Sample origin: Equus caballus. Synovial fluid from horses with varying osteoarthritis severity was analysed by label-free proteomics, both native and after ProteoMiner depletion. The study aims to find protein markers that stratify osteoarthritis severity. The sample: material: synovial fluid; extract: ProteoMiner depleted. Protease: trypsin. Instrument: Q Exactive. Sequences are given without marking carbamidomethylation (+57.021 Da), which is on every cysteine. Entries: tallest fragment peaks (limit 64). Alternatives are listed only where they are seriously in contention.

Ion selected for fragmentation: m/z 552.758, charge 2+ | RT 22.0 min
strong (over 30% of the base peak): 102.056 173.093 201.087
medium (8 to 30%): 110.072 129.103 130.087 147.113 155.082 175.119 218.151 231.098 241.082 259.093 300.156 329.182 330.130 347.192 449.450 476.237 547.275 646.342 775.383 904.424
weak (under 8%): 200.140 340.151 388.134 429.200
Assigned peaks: 147.113 y1 | 218.151 y2 | 347.192 y3 | 476.237 y4 | 547.275 y5 | 646.342 y6 | 775.383 y7 | 904.424 y8 | 201.087 b2 | 330.130 b3 | 129.103 y1-18 | 130.087 y1-17 | 200.140 y2-18 | 329.182 y3-18 | 173.093 a2 | 231.098 internal-EE-28 | 241.082 internal-EE-18 | 259.093 internal-EE | 300.156 internal-EVA | 388.134 internal-EEE | 429.200 internal-EEVA | 102.056 imm(E)
Putative peptide: AEEEVAEEAK [very high, 99%]
Mods: none | Formula: C45H73N11O21 | Calculated monoisotopic mass: 1103.4982 Da | Cleavages seen: 8 of 9 | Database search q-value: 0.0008 | Protein match: Gamma-synuclein (SNCG, A0A9L0RMF5) | Position in protein: 114-123 | Species: Equus caballus | Measured neutral mass: 1103.501 Da